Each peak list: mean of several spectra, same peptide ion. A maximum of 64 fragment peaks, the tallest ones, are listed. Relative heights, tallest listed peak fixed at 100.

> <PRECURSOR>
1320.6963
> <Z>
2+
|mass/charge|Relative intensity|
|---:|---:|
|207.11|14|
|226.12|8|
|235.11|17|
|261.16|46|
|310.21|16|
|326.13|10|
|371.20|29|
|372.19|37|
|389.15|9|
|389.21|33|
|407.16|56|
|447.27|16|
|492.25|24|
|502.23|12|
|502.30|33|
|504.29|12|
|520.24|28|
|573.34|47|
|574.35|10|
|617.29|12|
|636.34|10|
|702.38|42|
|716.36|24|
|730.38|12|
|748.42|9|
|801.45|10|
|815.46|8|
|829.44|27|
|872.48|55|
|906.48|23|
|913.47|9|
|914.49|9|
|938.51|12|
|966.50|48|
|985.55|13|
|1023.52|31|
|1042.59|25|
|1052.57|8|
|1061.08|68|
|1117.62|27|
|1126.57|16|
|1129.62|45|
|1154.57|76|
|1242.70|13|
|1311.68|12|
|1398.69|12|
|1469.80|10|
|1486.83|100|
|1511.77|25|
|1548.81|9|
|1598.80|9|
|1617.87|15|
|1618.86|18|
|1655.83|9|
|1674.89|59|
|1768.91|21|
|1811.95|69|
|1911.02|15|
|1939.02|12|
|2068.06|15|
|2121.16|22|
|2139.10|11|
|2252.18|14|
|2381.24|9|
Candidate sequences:
1. SFGDIPLVHGMPFISGIGIEALQNK [0.99]
Mods: none
Elemental formula: C121H190N30O34S
Intensity explained: 94%
Taxon: Escherichia coli
Stretches of unproven order: S1-F2, G3-D4, P12-F13, N24-K25
Labelled peaks: 207.11 a2 | 235.11 b2 | 261.16 y2 | 310.21 internal PLV | 326.13 internal HGM | 371.20 y3-H2O | 372.19 y3-NH3 | 389.15 b4-H2O | 389.21 y3 | 407.16 b4 | 447.27 internal PLVH | 492.25 a5 | 502.23 b5-H2O | 502.30 y4 | 504.29 internal PLVHG | 520.24 b5 | 573.34 y5 | 574.35 y5 13C | 617.29 b6 | 702.38 y6 | 730.38 b7 | 801.45 a8 | 815.46 y7 | 829.44 b8 | 872.48 y8 | 906.48 y17^2 | 913.47 b18^2 | 938.51 a9 | 966.50 b9 | 1023.52 b10 | 1042.59 y10 | 1052.57 y20-NH3^2 | 1061.08 y20^2 | 1117.62 y21^2 | 1126.57 a11 | 1129.62 y11 | 1154.57 b11 | 1242.70 y12 | 1311.68 p-H2O^2 | 1398.69 b13 | 1469.80 y14-NH3 | 1486.83 y14 | 1511.77 b14 | 1598.80 b15 | 1617.87 y15 | 1618.86 y15 13C | 1655.83 b16 | 1674.89 y16 | 1768.91 b17 | 1811.95 y17 | 1911.02 y18 | 1939.02 b19 | 2068.06 b20 | 2121.16 y20 | 2139.10 b21 | 2252.18 b22

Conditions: The sample was sourced from Escherichia coli. The spectra were recorded with HCD fragmentation.